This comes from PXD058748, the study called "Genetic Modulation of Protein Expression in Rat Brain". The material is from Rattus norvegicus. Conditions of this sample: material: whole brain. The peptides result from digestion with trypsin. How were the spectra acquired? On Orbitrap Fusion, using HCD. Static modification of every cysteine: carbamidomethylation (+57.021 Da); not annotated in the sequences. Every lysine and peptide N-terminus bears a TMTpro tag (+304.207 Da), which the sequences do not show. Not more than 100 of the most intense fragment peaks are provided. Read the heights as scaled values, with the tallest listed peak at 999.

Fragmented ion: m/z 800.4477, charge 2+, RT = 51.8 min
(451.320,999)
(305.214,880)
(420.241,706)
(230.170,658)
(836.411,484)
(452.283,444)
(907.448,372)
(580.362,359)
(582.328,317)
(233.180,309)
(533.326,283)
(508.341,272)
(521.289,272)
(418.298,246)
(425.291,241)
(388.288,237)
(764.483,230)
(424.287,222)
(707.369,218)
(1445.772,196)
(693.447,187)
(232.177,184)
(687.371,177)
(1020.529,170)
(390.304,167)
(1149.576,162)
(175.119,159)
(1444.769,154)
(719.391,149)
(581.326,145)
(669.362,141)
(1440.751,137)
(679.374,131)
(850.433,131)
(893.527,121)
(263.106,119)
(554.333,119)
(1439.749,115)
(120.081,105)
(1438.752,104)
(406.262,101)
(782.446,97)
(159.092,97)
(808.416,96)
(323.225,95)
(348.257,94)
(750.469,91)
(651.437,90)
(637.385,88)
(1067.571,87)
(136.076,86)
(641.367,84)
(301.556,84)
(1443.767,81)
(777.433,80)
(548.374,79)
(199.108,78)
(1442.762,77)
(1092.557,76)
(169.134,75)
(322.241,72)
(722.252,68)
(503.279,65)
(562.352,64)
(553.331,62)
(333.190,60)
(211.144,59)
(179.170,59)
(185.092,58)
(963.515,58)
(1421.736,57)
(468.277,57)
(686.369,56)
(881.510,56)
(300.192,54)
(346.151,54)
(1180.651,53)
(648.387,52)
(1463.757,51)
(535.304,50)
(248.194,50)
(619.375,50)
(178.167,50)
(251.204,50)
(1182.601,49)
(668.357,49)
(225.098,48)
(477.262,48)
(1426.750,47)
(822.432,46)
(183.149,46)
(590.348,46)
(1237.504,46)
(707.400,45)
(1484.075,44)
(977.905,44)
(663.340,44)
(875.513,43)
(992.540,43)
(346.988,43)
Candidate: DTWEALEK
Certainty: 99%
PTMs: only the fixed ones
Molecular formula: C60[13C]14H116N12[15N]4O22
Calculated monoisotopic mass: 1598.8801 Da
Mass error: +0.5 ppm
Backbone bonds with an ion: 7 of 7
Measured neutral mass: 1598.881 Da
Ion assignments:
451.320 → y1
305.214 → tag ion
420.241 → b1
836.411 → b4
907.448 → b5
580.362 → y2
521.289 → b2
764.483 → y4
707.369 → b3
693.447 → y3
1020.529 → b6
1149.576 → b7
679.374 → a3
893.527 → y5
159.092 → imm. W
808.416 → a4
503.279 → b2-H2O
562.352 → y2-H2O
1180.651 → y7
875.513 → y5-H2O
992.540 → a6